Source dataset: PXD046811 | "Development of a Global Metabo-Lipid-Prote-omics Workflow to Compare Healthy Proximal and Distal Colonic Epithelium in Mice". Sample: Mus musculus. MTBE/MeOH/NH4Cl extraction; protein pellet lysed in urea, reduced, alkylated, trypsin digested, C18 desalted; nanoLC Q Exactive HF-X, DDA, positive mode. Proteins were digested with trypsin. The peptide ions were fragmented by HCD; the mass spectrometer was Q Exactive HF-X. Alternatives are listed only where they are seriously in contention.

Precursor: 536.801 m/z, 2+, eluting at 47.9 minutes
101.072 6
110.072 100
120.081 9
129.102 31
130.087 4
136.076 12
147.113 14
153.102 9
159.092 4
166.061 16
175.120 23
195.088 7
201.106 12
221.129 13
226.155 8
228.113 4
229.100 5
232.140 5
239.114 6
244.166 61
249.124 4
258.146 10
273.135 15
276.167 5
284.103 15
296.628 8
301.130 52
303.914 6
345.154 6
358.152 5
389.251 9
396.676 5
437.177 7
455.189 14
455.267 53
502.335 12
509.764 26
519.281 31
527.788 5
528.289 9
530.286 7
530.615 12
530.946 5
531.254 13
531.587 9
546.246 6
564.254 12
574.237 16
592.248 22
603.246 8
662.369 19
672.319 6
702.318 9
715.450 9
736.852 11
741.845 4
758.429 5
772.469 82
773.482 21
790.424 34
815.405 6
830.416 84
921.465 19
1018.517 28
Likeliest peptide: YHGNVTLLR
Posterior probability: 0.99
Modifications: none
Intensity explained: 35%
Bond coverage: 6 of 8
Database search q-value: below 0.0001
Source protein: Fatty acid synthase (Fasn, P19096)
Location: 2432-2440
Organism: Mus musculus
Residues the ladder does not order: N4-V5
Identified fragments:
101.072 6 ?
110.072 100 immonium H
120.081 9 ?
129.102 31 ?
130.087 4 ?
136.076 12 immonium Y
147.113 14 ?
153.102 9 ?
159.092 4 ?
166.061 16 ?
175.120 23 y1
195.088 7 ?
201.106 12 ?
221.129 13 ?
226.155 8 ?
228.113 4 ?
229.100 5 ?
232.140 5 ?
239.114 6 ?
244.166 61 ?
249.124 4 ?
258.146 10 ?
273.135 15 a2
276.167 5 ?
284.103 15 ?
296.628 8 ?
301.130 52 b2
303.914 6 ?
345.154 6 ?
358.152 5 b3
389.251 9 ?
396.676 5 ?
437.177 7 ?
455.189 14 ?
455.267 53 y8++
502.335 12 y4
509.764 26 ?
519.281 31 ?
527.788 5 precursor-H2O++
528.289 9 precursor-NH3++
530.286 7 ?
530.615 12 ?
530.946 5 ?
531.254 13 ?
531.587 9 ?
546.246 6 ?
564.254 12 ?
574.237 16 ?
592.248 22 ?
603.246 8 ?
662.369 19 ?
672.319 6 b6
702.318 9 ?
715.450 9 y6
736.852 11 ?
741.845 4 ?
758.429 5 ?
772.469 82 y7
773.482 21 ?
790.424 34 ?
815.405 6 ?
830.416 84 ?
921.465 19 ?
1018.517 28 ?
Apparently also in the isolation window: HTTDHPMQC(+57.02)ILTR, charge 3, m/z 537.26; its peaks: b2 239.114, y2 276.167, y3 389.251, b4 455.189, b5 592.248, y5 662.369, y6 790.424, y7 921.465, y8 1018.517